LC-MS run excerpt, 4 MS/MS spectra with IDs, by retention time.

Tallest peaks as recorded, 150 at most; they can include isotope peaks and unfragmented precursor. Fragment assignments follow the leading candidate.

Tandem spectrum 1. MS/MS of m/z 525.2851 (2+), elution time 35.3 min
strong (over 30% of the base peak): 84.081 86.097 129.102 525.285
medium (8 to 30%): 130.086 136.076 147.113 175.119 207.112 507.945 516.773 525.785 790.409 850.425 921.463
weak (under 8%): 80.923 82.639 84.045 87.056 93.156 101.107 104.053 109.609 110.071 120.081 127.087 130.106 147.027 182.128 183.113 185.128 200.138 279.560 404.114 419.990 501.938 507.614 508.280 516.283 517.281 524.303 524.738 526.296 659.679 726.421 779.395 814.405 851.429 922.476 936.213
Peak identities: 147.113 (y1), 779.395 (y7), 850.425 (y8), 921.463 (y9), 200.138 (b2), 129.102 (y1-H2O), 130.086 (y1-NH3), 182.128 (b2-H2O), 183.113 (b2-NH3), 101.107 (a1), 516.283 (precursor-H2O++), 516.773 (precursor-NH3++), 525.285 (precursor++), 84.045 (immonium E-H2O), 84.081 (immonium K-NH3), 86.097 (immonium L/I), 120.081 (immonium F), 130.106 (y1-H2O iso1), 525.785 (precursor++ iso1), 851.429 (y8 iso1)
ID: KAAEEGFGLK
Confidence: 90%
Elemental formula: C47H76N12O15 | Monoisotopic mass: 1048.5553 Da | Neutral mass: 1048.556 Da

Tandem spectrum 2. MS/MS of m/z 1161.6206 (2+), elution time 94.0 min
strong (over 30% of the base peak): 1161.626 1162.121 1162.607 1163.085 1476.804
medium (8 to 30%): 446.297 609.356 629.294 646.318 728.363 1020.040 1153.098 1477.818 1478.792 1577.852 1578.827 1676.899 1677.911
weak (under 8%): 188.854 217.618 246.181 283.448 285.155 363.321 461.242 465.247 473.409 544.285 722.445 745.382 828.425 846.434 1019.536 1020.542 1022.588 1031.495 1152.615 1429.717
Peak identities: 246.181 (y2), 446.297 (y4), 609.356 (y5), 722.445 (y6), 1022.588 (y9), 1476.804 (y13), 1577.852 (y14), 1676.899 (y15), 1019.536 (y18++), 285.155 (b3), 646.318 (b6), 745.382 (b7), 846.434 (b8), 465.247 (b5-H2O), 629.294 (b6-NH3), 728.363 (b7-NH3), 828.425 (b8-H2O), 1152.615 (precursor-H2O++), 1153.098 (precursor-NH3++), 461.242 (int. PTYV), 1477.818 (y13 iso1), 1677.911 (y15 iso1)
ID: LGNPTYVTPNKDNSVLYSIVK
Confidence: 90%
Elemental formula: C105H168N26O33 | Monoisotopic mass: 2321.2267 Da | Neutral mass: 2321.227 Da

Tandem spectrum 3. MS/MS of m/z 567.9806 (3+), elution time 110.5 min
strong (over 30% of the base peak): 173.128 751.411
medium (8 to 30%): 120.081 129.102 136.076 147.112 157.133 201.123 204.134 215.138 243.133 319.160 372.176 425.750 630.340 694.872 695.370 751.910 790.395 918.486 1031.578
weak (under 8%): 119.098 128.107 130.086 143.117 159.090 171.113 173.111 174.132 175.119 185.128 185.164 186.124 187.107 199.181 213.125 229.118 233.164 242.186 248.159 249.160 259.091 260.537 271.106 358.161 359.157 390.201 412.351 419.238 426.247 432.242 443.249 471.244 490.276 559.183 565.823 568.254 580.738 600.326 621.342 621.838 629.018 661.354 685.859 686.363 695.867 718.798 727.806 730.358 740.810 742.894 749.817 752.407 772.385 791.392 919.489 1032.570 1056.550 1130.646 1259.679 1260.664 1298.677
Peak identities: 147.112 (y1), 204.134 (y2), 319.160 (y3), 432.242 (y4), 661.354 (y6), 790.395 (y7), 918.486 (y8), 1031.578 (y9), 1130.646 (y10), 565.823 (y10++), 1259.679 (y11), 630.340 (y11++), 694.872 (y12++), 751.411 (y13++), 201.123 (b2), 443.249 (b4), 129.102 (y1-H2O), 130.086 (y1-NH3), 186.124 (y2-H2O), 187.107 (y2-NH3), 772.385 (y7-H2O), 621.342 (y11-H2O++), 685.859 (y12-H2O++), 742.894 (y13-NH3++), 173.128 (a2), 215.138 (int. IE-CO), 229.118 (int. EV), 242.186 (int. LK), 243.133 (int. IE), 259.091 (int. EE), 358.161 (int. EEV), 359.157 (int. ETQ), 372.176 (int. IEE), 471.244 (int. IEEV), 174.132 (a2 iso1), 686.363 (y12-H2O++ iso1), 695.370 (y12++ iso1), 695.867 (y12++ iso2), 751.910 (y13++ iso1), 752.407 (y13++ iso2), 791.392 (y7 iso1), 919.489 (y8 iso1)
ID: SIIEEVLKETQIDGK
Confidence: 99%
Elemental formula: C74H128N18O27 | Monoisotopic mass: 1700.9196 Da | Neutral mass: 1700.920 Da

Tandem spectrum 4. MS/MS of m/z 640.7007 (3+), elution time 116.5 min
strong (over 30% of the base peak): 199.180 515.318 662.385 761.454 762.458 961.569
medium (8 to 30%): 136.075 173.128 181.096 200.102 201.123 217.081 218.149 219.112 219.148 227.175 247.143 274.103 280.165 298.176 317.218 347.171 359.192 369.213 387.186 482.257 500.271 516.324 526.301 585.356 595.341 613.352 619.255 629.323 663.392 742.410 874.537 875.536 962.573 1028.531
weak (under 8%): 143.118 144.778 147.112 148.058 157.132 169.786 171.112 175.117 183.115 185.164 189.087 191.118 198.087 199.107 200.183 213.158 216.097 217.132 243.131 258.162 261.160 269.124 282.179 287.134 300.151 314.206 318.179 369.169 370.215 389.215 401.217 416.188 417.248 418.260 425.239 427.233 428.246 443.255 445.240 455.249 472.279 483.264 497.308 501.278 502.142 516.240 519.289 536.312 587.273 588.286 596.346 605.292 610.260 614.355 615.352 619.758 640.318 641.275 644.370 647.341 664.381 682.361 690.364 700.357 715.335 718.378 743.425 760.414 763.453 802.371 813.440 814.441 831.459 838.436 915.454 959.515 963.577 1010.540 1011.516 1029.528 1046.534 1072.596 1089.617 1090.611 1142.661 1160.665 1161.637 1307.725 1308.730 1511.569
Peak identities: 147.112 (y1), 218.149 (y2), 317.218 (y3), 418.260 (y4), 515.318 (y5), 258.162 (y5++), 662.385 (y6), 761.454 (y7), 874.537 (y8), 961.569 (y9), 1089.617 (y10), 1160.665 (y11), 1307.725 (y12), 227.175 (b2), 314.206 (b3), 443.255 (b4), 500.271 (b5), 613.352 (b6), 760.414 (b7), 831.459 (b8), 959.515 (b9), 201.123 (y2-NH3), 497.308 (y5-H2O), 644.370 (y6-H2O), 472.279 (y9-H2O++), 1072.596 (y10-NH3), 536.312 (y10-H2O++), 1142.661 (y11-H2O), 425.239 (b4-H2O), 482.257 (b5-H2O), 595.341 (b6-H2O), 742.410 (b7-H2O), 813.440 (b8-H2O), 1028.531 (b10-H2O), 199.180 (a2), 585.356 (a6), 143.118 (int. GI-CO), 171.112 (int. GI), 181.096 (int. PT-H2O), 185.164 (int. IV-CO), 189.087 (int. SE-CO), 191.118 (int. FA-CO), 198.087 (int. QS-H2O), 199.107 (int. PT), 200.102 (int. AQ), 213.158 (int. IV), 216.097 (int. QS), 217.081 (int. SE), 219.112 (int. FA), 219.148 (int. VF-CO), 247.143 (int. VF), 261.160 (int. IF), 269.124 (int. AQS-H2O), 274.103 (int. SEG), 280.165 (int. PTV-H2O), 287.134 (int. AQS), 298.176 (int. PTV), 318.179 (int. GIF), 347.171 (int. FAQ), 369.213 (int. PTVA), 387.186 (int. LSEG), 389.215 (int. GIFA), 428.246 (int. QSIV), 445.240 (int. VFPT), 200.183 (a2 iso1), 370.215 (int. PTVA iso1), 483.264 (b5-H2O iso1), 501.278 (b5 iso1), 516.324 (y5 iso1), 596.346 (b6-H2O iso1), 614.355 (b6 iso1), 663.392 (y6 iso1), 762.458 (y7 iso1), 814.441 (b8-H2O iso1), 875.536 (y8 iso1), 962.573 (y9 iso1), 963.577 (y9 iso2), 1029.528 (b10-H2O iso1), 1090.611 (y10 iso1), 1308.730 (y12 iso1)
ID: LLSEGIFAQSIVFPTVAK
Confidence: 99%
Elemental formula: C91H146N20O25 | Monoisotopic mass: 1919.0768 Da | Neutral mass: 1919.080 Da

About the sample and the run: The sample was sourced from Bacillus atrophaeus ATCC 9372. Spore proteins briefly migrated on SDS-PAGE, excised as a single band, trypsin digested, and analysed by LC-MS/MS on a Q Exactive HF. Enzyme: trypsin. Instrument used: Q Exactive HF.